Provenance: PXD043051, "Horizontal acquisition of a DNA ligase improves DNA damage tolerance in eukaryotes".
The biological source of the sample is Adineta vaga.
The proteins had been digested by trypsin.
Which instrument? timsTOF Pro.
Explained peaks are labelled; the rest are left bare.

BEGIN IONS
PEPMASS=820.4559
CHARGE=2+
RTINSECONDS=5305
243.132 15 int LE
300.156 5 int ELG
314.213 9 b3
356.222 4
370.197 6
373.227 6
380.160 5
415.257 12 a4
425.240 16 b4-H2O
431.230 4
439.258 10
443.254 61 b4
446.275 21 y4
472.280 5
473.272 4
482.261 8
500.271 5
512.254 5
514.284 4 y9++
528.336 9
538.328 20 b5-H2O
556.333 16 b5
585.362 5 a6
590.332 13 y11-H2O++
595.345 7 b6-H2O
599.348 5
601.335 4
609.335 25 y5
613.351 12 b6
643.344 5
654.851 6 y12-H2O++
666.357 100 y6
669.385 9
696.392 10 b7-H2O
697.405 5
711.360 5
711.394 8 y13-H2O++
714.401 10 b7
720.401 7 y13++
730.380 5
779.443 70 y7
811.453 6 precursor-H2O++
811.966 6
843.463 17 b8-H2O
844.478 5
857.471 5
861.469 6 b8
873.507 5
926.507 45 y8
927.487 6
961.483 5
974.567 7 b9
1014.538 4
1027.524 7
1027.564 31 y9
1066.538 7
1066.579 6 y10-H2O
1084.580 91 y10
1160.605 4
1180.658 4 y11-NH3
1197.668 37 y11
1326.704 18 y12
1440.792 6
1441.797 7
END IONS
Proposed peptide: TVLELGTFLGYSALR
Confidence in the match: 99%
Other possibilities: nothing close
Modifications: none
Elemental formula: C76H122N18O22
Monoisotopic mass: 1638.8981 Da
Matched intensity: 80%
Backbone bonds with an ion: 10 of 14